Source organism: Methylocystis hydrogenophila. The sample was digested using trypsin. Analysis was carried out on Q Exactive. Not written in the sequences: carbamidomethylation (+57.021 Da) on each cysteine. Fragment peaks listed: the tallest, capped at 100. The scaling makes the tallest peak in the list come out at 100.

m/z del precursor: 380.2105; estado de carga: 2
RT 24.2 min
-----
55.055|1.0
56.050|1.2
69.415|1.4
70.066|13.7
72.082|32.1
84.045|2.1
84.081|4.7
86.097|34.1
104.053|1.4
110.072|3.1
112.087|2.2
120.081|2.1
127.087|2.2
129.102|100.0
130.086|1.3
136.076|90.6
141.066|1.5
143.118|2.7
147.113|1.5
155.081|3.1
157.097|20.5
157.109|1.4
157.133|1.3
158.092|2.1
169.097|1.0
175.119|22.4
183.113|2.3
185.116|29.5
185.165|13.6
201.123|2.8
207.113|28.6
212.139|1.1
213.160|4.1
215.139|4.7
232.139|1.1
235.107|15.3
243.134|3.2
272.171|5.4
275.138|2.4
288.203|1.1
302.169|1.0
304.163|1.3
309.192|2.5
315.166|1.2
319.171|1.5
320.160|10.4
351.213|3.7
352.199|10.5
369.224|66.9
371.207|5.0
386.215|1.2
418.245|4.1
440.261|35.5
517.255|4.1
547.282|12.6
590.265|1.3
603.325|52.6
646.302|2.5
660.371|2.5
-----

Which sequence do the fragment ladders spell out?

The precursor is at m/z 380.2105, its charge is 2+, and its neutral mass is 758.406 Da.

Reading from the C-terminal end, the y series starts at water plus a proton (19.018):
y1 175.119: +156.101 = R
y2 272.171: +97.052 = P
y3 369.224: +97.053 = P
y4 440.261: +71.037 = A
y5 603.325: +163.064 = Y
From the last y ion to the whole peptide (MH+): 156.09 = a gap that could be R, or G + V

From a start of one proton (1.007), the b ions read from the N-terminal end:
b? 157.097: +156.090 = a gap that could be R, or G + V
b? 320.160: +163.063 = Y

From these steps alone: <156.090>YAPPR.

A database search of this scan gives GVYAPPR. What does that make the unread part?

The gap of 156.090 is GV, calculated 156.090.
Total: 758.408 Da calculated, 758.406 Da from the precursor.

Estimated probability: 0.98
Annotation: 129.102 a2; 136.076 imm(Y); 369.224 y3; 603.325 y5; 440.261 y4; 72.082 imm(V); 207.113 int YA-CO; 175.119 y1; 157.097 b2; 235.107 int YA; 70.066 imm(P); 352.199 y3-NH3; 320.160 b3; 272.171 y2; 371.207 prec-H2O 2+; 351.213 y3-H2O; 112.087 imm(R-NH3); 158.092 y1-NH3; 157.109 y1-H2O; 169.097 int AP; 302.169 y5 2+